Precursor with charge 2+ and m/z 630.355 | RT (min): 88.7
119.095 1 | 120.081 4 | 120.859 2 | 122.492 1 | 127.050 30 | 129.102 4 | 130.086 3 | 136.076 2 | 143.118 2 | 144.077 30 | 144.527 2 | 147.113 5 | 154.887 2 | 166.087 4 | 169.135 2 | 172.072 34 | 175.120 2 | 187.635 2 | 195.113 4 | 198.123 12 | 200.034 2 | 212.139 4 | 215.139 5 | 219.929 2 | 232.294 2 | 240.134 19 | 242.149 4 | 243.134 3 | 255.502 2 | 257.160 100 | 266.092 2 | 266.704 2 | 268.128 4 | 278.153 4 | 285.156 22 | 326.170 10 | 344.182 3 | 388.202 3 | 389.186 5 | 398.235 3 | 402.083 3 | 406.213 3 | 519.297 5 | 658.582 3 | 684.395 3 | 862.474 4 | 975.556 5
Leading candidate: (+57.02)-NILETLLQMK (0.90)
Mods: carbamidomethylation on the N-terminus
Backbone bonds with an ion: 7 of 9
Protein's organism: Homo sapiens
Residues whose order the peaks leave open: E4-L6
What each peak is: y1 (147.113), y2 (278.153), y3 (406.213), y4 (519.297), y7 (862.474), y8 (975.556), b1 (172.072), b2 (285.156), b3 (398.235), y1-H2O (129.102), y1-NH3 (130.086), y3-H2O (388.202), y3-NH3 (389.186), b2-NH3 (268.128), a1 (144.077), a2 (257.160), TL internal (215.139), LQ internal (242.149), LE internal (243.134), LET-H2O internal (326.170), LET internal (344.182)

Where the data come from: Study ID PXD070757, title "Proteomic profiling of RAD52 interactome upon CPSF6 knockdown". The material is from Homo sapiens. Sample details: strain: HEK293T; material: cells; genotype: control shRNA; treatment: RAD52-FLAG bait; extract: anti-FLAG immunoprecipitation. The digestion used trypsin. Spectra from Q Exactive, fragmentation method HCD.